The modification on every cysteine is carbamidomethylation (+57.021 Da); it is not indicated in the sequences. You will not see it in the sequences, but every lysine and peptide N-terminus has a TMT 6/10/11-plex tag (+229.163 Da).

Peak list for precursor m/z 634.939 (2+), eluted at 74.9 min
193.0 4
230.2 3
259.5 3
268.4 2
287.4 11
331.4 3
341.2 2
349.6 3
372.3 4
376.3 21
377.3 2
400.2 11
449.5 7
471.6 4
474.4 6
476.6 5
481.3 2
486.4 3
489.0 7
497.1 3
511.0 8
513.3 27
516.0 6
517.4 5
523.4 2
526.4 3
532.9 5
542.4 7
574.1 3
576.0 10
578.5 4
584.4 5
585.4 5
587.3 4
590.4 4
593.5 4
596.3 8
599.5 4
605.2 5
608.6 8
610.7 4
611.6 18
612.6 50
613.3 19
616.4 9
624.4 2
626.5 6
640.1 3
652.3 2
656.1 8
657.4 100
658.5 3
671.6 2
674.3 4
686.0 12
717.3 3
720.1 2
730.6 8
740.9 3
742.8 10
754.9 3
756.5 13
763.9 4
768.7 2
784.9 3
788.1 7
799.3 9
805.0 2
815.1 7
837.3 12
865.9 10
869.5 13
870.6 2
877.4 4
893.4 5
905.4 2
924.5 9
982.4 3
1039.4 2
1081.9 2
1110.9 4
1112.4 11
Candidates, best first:
  GLLVPALK (0.95)
Chemical formula: C55[13C]8H111N11[15N]2O13
Calculated mass: 1267.8633 Da
Intensity explained: 41%
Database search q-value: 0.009
Measured neutral mass: 1267.863 Da
Ion assignments:
  287.4 b1
  372.3 a2
  376.3 y1
  377.3 y1 isotope
  400.2 b2
  513.3 b3
  542.4 y3-H2O
  612.6 b4
  657.4 y4
  658.5 y4 isotope
  756.5 y5
  869.5 y6
  870.6 y6 isotope

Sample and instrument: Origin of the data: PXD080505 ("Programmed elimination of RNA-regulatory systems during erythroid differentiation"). The study covers Homo sapiens and Mus musculus. The sample: material: sorted blood reticulocytes; method: TMT multiplexed, SPS-MS3 with FAIMS; fraction: BPRP fraction 12. enzyme=trypsin. Fragmentation type: CID. Fragment m/z values are accurate only to about 0.5.